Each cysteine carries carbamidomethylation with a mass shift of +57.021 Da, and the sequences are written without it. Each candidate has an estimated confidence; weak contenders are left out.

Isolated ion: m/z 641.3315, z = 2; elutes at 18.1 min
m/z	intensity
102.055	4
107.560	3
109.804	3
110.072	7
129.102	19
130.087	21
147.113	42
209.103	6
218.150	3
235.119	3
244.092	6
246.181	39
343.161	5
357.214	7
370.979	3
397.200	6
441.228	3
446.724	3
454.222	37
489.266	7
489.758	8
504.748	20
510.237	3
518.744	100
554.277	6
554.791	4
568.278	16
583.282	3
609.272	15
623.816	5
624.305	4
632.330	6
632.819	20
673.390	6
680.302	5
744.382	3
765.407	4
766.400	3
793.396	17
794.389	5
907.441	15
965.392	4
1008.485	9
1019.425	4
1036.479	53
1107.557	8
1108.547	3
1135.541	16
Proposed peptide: HAREDAINEVK (confidence 0.99)
Formula: C53H88N18O19
Theoretical neutral mass: 1280.6473 Da
Error: +0.9 ppm
Intensity explained: 82%
Cleavages seen: 6 of 10
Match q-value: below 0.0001
Species: Bacillus atrophaeus
Observed mass: 1280.648 Da
Peaks accounted for: 102.055 [immonium E] | 110.072 [immonium H] | 129.102 [y(1)-H2O] | 130.087 [y(1)-NH3] | 147.113 [y(1)] | 209.103 [b(2)] | 244.092 [int NE] | 246.181 [y(2)] | 343.161 [int NEV] | 357.214 [y(3)-H2O] | 397.200 [b(7)++] | 454.222 [b(8)++] | 489.266 [y(4)] | 518.744 [b(9)++] | 568.278 [b(10)++] | 609.272 [b(5)] | 632.330 [precursor-H2O++] | 632.819 [precursor-NH3++] | 673.390 [y(6)] | 793.396 [b(7)] | 907.441 [b(8)] | 1008.485 [a(9)] | 1036.479 [b(9)] | 1107.557 [a(10)] | 1135.541 [b(10)]

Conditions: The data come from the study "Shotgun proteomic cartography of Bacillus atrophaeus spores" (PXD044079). The sample was sourced from Bacillus atrophaeus ATCC 9372. Recorded for this sample: strain: ATCC 9372; material: spores; extract: SDS-PAGE single band, trypsin digest. Enzyme: trypsin. Note that the instrument was Q Exactive HF.